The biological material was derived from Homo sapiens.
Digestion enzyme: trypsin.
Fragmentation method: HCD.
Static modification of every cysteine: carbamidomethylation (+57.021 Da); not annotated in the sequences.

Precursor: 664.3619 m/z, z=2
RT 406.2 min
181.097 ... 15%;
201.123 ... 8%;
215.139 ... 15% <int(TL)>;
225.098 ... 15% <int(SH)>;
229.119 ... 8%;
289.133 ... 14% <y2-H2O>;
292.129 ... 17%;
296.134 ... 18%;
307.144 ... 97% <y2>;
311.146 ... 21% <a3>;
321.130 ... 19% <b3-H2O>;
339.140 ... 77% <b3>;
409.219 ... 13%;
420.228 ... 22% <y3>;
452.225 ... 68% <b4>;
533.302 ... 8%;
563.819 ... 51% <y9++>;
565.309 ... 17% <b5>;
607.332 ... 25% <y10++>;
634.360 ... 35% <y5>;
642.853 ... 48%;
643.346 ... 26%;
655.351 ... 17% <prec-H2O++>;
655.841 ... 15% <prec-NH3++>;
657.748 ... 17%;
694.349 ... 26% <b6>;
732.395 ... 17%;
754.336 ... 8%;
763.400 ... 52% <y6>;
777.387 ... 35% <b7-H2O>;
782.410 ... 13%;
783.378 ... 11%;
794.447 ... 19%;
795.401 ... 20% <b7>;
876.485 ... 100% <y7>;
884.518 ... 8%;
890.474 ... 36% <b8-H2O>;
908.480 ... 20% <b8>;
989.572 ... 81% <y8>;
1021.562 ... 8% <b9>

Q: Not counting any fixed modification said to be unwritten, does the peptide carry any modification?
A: Yes: carbamylation on the N-terminus.

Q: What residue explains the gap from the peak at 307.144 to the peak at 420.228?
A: Observed difference: 113.084. Matching residue: leucine or isoleucine (L/I). Residue mass: 113.084.

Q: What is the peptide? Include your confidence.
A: {"[+43.0058]-ASHLLETLLCK": "confident, 99%"}

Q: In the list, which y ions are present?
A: y2, y3, y5, y6, y7, y8, y9 and y10.

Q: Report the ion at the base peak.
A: Ion y7 is the peak at m/z 876.485: the last 7 residues (LETLLCK), charge 1+.

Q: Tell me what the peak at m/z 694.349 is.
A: Peak m/z 694.349 -> b6: the first 6 residues (ASHLLE), charge 1+.

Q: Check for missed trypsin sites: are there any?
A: No, none.